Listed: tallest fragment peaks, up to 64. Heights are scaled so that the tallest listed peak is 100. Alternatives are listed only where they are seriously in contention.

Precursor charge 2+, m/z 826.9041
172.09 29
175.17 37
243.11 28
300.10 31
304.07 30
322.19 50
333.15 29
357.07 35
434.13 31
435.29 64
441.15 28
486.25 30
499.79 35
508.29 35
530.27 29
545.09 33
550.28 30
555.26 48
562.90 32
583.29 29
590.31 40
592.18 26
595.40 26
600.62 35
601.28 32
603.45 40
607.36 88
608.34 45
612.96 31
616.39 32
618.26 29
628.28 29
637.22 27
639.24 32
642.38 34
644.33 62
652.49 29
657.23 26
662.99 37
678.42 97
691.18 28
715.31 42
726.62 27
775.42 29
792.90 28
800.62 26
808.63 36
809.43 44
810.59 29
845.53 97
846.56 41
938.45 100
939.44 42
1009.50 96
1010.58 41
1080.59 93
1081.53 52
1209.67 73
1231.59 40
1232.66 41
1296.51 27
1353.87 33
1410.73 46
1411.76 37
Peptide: (carb)-AGAGGSEAALFAGDLFR - fairly confident
PTMs: carbamylation on the N-terminus | Chemical formula: C72H109N21O24 | Measured neutral mass: 1651.794 Da | Order not shown by the fragments: A1-G2, L10-F11
Assigned peaks:
m/z 172.09: b2+
m/z 175.17: y1+
m/z 243.11: b3+
m/z 300.10: b4+
m/z 322.19: y2+
m/z 357.07: b5+
m/z 435.29: y3+
m/z 550.28: y4+
m/z 555.26: b7-H2O+
m/z 607.36: y5+
m/z 608.34: y5+ iso1
m/z 644.33: b8+
m/z 678.42: y6+
m/z 715.31: b9+
m/z 938.45: y8+
m/z 939.44: y8+ iso1
m/z 1009.50: y9+
m/z 1010.58: y9+ iso1
m/z 1080.59: y10+
m/z 1081.53: y10+ iso1
m/z 1209.67: y11+
m/z 1296.51: y12+
m/z 1353.87: y13+
m/z 1410.73: y14+
m/z 1411.76: y14+ iso1

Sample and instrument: Experimental condition: organism: enrichment culture (Acetobacterium wieringae and Comamonas sp.); material: cells; medium: H2/bicarbonate minimal medium; treatment: no isoprene; time: 10 days. The sample was digested using trypsin. Fragmentation was carried out by HCD, with Orbitrap Fusion Lumos as the instrument. Low-resolution MS/MS; allow 0.5 m/z on fragment masses.